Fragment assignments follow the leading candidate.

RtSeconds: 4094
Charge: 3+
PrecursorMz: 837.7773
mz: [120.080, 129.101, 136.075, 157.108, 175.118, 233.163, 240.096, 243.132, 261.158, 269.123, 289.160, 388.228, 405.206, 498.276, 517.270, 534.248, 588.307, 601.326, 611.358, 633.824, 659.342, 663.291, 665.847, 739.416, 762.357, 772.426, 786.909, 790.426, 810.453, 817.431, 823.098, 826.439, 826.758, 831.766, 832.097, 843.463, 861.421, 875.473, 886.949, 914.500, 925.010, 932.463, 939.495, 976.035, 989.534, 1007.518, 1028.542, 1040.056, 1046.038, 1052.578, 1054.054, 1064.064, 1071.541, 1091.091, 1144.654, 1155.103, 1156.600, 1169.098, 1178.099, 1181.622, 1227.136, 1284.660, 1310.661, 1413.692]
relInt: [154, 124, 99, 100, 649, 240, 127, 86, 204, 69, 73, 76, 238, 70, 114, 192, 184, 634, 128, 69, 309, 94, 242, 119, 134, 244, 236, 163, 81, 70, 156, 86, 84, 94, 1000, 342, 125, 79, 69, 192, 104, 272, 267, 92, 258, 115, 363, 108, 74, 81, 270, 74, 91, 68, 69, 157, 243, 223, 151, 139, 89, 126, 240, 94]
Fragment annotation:
ion	m/z
y1 +R	175.118
y3 +TE	405.206
y4 +Q(+0.98)	534.248
y5 +E	663.291
y6 +V	762.357
y7 +V	861.421
y8 +A	932.463
y10 2+ +LR	601.326
y11 2+ +E	665.847
y13 2+ +LE	786.909
y15 2+ +AE	886.949
y17 2+ +LQ	1007.518
y18 2+ +L	1064.064
y20 2+ +NN	1178.099
b4	498.276
b5 +L	611.358
b6 +Q	739.416
b7 +A	810.453
b8 +E	939.495
b9 +L	1052.578
b10 +E	1181.622
b11 +E	1310.661
b13 2+ +LR	790.426
b15 2+ +AV	875.473
b16 2+ +V	925.010
b17 2+ +E	989.534
b18 2+ +Q(+0.98)	1054.054
b20 2+ +TE	1169.098
y1-H2O	157.108
y9-NH3	1071.541
b14-NH3 2+	817.431
prec-H2O 3+	831.766
prec-NH3 3+	832.097
int EL	243.132
Assignment: RNNLLQAELEELRAVVEQ(+0.98)TER
Probability correct: 99%
PTMs: deamidation on Q18
Elemental formula: C105H179N33O38
Calculated monoisotopic mass: 2510.3089 Da
Explained intensity: 61%

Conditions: Taxonomy: Homo sapiens. Experimental condition: clinical group: histologically normal; time: fetal; material: heart; extract: basic reversed-phase peptide fractionation; method: basic reversed-phase fractionation, LTQ Orbitrap Elite; fraction: 03. The digesting enzyme was trypsin. Fragmented using HCD.